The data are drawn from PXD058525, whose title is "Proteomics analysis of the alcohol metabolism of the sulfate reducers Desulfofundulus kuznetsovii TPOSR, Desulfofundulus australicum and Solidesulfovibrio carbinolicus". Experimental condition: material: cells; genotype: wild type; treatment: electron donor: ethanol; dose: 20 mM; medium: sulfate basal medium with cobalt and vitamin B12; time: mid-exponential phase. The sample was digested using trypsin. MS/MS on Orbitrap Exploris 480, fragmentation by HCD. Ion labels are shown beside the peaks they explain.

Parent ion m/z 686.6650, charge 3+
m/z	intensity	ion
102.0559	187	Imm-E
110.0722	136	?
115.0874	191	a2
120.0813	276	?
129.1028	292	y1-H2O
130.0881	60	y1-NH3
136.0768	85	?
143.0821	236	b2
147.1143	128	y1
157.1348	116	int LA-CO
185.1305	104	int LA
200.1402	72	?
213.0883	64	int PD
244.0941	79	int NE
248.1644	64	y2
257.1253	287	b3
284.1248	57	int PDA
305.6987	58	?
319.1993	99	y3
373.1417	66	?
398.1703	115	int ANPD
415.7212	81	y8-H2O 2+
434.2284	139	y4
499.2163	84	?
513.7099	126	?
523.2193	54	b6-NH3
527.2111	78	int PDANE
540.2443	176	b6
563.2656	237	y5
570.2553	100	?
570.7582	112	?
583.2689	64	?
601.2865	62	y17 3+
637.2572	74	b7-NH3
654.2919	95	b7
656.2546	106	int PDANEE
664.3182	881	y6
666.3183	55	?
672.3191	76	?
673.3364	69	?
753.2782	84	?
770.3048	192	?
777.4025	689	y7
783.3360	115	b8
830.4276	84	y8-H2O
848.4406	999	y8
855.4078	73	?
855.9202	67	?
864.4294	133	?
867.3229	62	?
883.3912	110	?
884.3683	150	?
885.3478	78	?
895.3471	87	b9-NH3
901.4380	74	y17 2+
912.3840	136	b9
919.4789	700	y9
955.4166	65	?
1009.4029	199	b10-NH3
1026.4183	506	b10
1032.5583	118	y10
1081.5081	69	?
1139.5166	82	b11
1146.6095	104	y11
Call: AANPDANEENLAALTEDATK
ID confidence: 99%
Close rivals: -
Calculated monoisotopic mass: 2056.9549 Da
Cleavages seen: 16 of 19
Order taken from the database: P4-A6